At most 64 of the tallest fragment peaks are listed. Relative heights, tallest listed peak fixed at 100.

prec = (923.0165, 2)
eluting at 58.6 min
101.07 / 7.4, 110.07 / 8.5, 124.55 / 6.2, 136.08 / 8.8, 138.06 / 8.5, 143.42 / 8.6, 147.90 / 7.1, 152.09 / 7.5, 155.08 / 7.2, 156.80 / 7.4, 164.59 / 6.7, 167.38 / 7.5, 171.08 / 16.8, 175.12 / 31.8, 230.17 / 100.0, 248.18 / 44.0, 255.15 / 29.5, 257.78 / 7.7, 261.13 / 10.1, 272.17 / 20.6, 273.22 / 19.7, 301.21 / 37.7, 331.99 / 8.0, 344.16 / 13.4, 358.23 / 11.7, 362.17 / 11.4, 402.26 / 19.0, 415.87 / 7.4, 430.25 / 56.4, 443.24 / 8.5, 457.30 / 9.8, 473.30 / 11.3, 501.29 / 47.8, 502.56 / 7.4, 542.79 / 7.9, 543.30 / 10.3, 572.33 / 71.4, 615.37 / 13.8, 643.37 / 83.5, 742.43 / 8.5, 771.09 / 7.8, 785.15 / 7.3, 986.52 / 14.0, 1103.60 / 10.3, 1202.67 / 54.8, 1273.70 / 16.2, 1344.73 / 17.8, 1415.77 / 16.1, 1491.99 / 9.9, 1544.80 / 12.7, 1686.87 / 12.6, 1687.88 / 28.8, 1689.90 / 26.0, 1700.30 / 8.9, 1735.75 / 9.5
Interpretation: [+229.1629]-AEAAAPYTVLAQSAPR
Reliability: 0.99
Monoisotopic mass: 1843.9995 Da; Mass error: +10.3 ppm; Share of listed intensity explained: 67%; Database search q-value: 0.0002; Source protein: Latent-transforming growth factor beta-binding protein 4 (Ltbp4, Q8K4G1); Protein positions: 260-275; Neutral mass: 1844.018 Da; Residues whose order the peaks leave open: P6-V9, L10-A14
Peak assignments:
175.12 y1
272.17 y2
742.43 y7
1202.67 y11
1273.70 y12
1344.73 y13
301.21 b1
430.25 b2
501.29 b3
572.33 b4
643.37 b5
1103.60 b9
255.15 y2-NH3
986.52 b8-H2O
273.22 a1
402.26 a2
473.30 a3
615.37 a5
261.13 int(PY)
344.16 int(PYT-H2O)
362.17 int(PYT)
101.07 Imm-Q
136.08 Imm-Y
230.17 intact tag

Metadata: The sample: organism: Mus musculus; material: skin; treatment: vehicle (propylene glycol, ethanol, water); time: 1 week; fraction: 4. For digestion, trypsin was used. The mass spectrometer used was Q Exactive, with HCD as the fragmentation method.